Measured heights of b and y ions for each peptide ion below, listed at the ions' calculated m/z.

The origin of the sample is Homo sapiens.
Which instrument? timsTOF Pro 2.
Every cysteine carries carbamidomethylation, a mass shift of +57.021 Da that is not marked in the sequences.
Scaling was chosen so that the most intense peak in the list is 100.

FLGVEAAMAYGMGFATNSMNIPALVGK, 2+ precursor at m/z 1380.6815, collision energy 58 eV
584.38 67 y6
688.37 65 b7
819.41 32 b8
890.44 100 b9
1053.51 44 b10
1241.57 62 b12
1519.79 10 y15

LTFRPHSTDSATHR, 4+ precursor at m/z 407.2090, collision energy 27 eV
312.18 65 y2
376.71 63 b6(2+)
413.23 41 y3
484.26 63 y4
506.23 63 y9(2+)
518.31 43 b4
528.27 100 b9(2+)
571.29 51 y5
615.36 40 b5
686.32 43 y6
726.35 41 b13(2+)
752.42 42 b6
787.37 73 y7
839.45 27 b7
874.40 6 y8

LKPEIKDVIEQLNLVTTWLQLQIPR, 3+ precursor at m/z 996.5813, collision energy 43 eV
242.19 42 b2
272.17 36 y2
385.26 29 y3
468.28 29 b4
513.31 29 y4
577.84 59 y9(2+)
581.37 32 b5
626.40 19 y5
703.92 100 b12(2+)
754.46 23 y6
760.94 38 b13(2+)
817.48 17 b14(2+)
848.00 43 y14(2+)
867.01 41 b15(2+)
867.54 44 y7
917.54 34 b16(2+)
968.06 18 b17(2+)
1053.62 16 y8
1061.10 32 b18(2+)
1117.64 29 b19(2+)
1154.67 24 y9
1181.67 36 b20(2+)
1204.19 34 y20(2+)
1238.21 21 b21(2+)
1255.72 26 y10
1354.78 16 y11
1373.78 23 y23(2+)

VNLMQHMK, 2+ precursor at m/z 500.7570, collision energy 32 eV
327.20 32 b3
415.21 32 y3
543.27 49 y4
674.31 75 y5
723.36 41 b6
787.40 73 y6
901.44 100 y7

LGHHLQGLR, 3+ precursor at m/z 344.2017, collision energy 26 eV
308.17 47 b3
345.22 35 y3
372.20 14 b7(2+)
445.23 36 b4
459.26 97 y8(2+)
473.28 100 y4
558.31 51 b5
586.37 53 y5
723.43 69 y6

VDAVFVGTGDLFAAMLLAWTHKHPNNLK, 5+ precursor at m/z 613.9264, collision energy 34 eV
286.14 57 b3
385.21 28 b4
488.28 32 y4
494.28 37 y8(2+)
532.28 47 b5
544.80 20 y9(2+)
585.34 22 y5
631.34 19 b6
637.84 39 y10(2+)
673.36 64 y11(2+)
688.37 18 b7
722.39 39 y6
729.90 66 y12(2+)
786.44 32 y13(2+)
850.49 32 y7
851.96 100 y14(2+)
887.48 40 y15(2+)
923.00 39 y16(2+)
961.46 28 b10
987.55 40 y8
996.54 17 y17(2+)
1053.08 49 y18(2+)
1139.10 55 y20(2+)
1345.71 25 y11
1390.74 19 y25(2+)

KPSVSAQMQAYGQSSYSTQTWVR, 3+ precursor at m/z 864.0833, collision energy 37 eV
274.19 84 y2
412.26 100 b4
460.27 63 y3
479.24 56 b9(2+)
499.29 50 b5
514.76 62 b10(2+)
520.76 83 y8(2+)
561.31 57 y4
596.29 86 b11(2+)
607.79 55 y10(2+)
624.81 69 b12(2+)
671.82 69 y11(2+)
688.84 67 b13(2+)
689.37 36 y5
698.38 39 b7
700.33 62 y12(2+)
732.35 76 b14(2+)
775.87 64 b15(2+)
781.87 47 y13(2+)
790.42 58 y6
829.42 55 b8
877.45 55 y7
881.41 47 y15(2+)
951.44 43 b18(2+)
957.48 48 b9
1028.52 42 b10
1040.52 36 y8
1065.99 25 b20(2+)
1127.55 23 y9
1191.58 37 b11
1214.58 13 y10
1248.60 36 b12
1342.64 22 y11
1376.66 40 b13
1399.66 40 y12
1562.72 15 y13

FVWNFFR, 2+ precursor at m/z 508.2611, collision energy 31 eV
322.19 6 y2
433.22 4 b3
469.26 11 y3
583.30 27 y4
694.33 7 b5
769.38 100 y5
868.45 7 y6